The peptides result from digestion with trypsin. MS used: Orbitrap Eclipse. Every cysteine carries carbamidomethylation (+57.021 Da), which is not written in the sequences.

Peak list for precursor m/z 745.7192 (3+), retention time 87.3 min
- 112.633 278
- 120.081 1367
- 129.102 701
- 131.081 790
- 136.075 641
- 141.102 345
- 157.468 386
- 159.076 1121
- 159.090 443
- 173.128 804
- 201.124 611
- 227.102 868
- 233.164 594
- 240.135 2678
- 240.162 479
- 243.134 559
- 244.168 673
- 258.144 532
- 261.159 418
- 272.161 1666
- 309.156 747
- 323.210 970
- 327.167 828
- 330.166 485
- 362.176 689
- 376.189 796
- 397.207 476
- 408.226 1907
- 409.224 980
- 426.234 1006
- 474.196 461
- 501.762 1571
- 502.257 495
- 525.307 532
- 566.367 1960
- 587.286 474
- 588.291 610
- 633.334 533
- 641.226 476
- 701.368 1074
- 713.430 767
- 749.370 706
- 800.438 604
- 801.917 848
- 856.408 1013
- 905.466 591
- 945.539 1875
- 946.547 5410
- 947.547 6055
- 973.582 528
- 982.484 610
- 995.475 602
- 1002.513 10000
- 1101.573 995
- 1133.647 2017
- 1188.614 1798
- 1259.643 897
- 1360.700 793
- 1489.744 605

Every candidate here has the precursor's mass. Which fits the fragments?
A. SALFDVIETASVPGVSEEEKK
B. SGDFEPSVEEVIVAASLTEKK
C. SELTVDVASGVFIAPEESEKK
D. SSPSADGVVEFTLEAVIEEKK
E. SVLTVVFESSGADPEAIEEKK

Final answer: A, SALFDVIETASVPGVSEEEKK. b and y ions that find a matching peak: 13 for A, 1 for B, 2 for C, 1 for D and 0 for E.

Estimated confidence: 99%
Explained peaks:
mz,ion
1002.513,y9
1188.614,y11
272.161,b3
501.762,y9++
120.081,immonium F
159.076,b2
1101.573,y10
1259.643,y12
801.917,y15++
376.189,int(LFD)
1360.700,y13
131.081,a2
749.370,y6
129.102,y1-H2O
244.168,a3
1489.744,y14
905.466,y8
633.334,b6
258.144,y4-H2O++